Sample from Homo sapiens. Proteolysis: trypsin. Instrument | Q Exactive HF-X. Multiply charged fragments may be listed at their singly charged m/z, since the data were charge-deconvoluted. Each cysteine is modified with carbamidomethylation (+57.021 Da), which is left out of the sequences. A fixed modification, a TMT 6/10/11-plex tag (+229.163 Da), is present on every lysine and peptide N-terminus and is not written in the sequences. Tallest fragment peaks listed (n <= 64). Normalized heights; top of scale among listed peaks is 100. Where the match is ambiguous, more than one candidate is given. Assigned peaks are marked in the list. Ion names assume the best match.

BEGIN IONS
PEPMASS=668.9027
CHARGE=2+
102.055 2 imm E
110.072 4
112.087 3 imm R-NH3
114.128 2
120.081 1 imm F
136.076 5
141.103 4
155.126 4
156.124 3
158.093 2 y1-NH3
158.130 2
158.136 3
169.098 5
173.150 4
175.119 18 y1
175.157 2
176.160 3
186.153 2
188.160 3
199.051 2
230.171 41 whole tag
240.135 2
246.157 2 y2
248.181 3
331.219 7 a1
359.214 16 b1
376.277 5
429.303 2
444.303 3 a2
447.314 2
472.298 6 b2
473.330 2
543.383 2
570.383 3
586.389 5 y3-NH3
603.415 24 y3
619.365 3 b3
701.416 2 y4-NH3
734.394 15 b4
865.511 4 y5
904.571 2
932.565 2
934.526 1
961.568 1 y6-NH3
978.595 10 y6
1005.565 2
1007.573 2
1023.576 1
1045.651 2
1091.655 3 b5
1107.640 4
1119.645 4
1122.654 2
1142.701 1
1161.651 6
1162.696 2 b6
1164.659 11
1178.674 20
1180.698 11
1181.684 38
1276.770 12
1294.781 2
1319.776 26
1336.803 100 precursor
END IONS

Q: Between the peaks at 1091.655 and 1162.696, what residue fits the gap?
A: It works out to 71.041, which fits alanine (A) (residue mass 71.037).

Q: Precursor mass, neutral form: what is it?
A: That works out to 1335.791 Da: (m/z − 1.00728) × 2.

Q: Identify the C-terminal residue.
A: R, that is, arginine.

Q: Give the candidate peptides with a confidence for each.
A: EIFDKAR
Chance of being right: 0.99

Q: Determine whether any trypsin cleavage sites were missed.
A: Cleavage did not occur after K5; the total is 1.

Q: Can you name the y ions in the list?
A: y1, y2, y3, y5 and y6.

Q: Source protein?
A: Transitional endoplasmic reticulum ATPase (VCP, P55072), residues 561 to 567.